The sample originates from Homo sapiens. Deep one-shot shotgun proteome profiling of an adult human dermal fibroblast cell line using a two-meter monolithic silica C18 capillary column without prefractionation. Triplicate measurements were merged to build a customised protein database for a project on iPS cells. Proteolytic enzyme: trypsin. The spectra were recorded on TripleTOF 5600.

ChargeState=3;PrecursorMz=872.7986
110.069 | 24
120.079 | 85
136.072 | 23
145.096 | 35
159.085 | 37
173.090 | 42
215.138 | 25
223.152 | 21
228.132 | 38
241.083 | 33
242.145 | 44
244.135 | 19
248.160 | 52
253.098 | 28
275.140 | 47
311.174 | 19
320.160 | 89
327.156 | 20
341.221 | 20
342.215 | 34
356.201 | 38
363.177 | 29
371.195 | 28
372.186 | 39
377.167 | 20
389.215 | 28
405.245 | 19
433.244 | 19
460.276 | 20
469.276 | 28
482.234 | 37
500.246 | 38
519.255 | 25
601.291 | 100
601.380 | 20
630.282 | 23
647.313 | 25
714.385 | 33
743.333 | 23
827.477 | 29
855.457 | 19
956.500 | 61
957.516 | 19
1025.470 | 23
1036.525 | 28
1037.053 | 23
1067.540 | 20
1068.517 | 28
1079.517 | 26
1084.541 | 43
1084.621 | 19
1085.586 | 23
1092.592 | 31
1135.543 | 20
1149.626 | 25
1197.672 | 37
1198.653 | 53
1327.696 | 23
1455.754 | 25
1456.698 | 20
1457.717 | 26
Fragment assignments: imm H (110.07), imm F (120.08), a2 (145.10), b2 (173.09), y2 (248.16), b3 (320.16), int. ELQ (371.20), int. QLF (389.22), b4 (433.24), int. LNIQ (469.28), y4-H2O (482.23), y4 (500.25), y5 (601.29), y6 (714.39), y7 (827.48), y8 (956.50), y9-NH3 (1067.54), y18++ (1092.59), y12 (1455.75)
Potential peptides:
1. TAFLLNIQLFEELQELLTHDTK, probability 90%
PTMs: none | Chemical formula: C120H190N28O37 | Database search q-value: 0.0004 | From protein: Heme oxygenase 1 (HMOX1, P09601) | Location: 205-226 | Protein's organism: Homo sapiens | Neutral mass: 2615.374 Da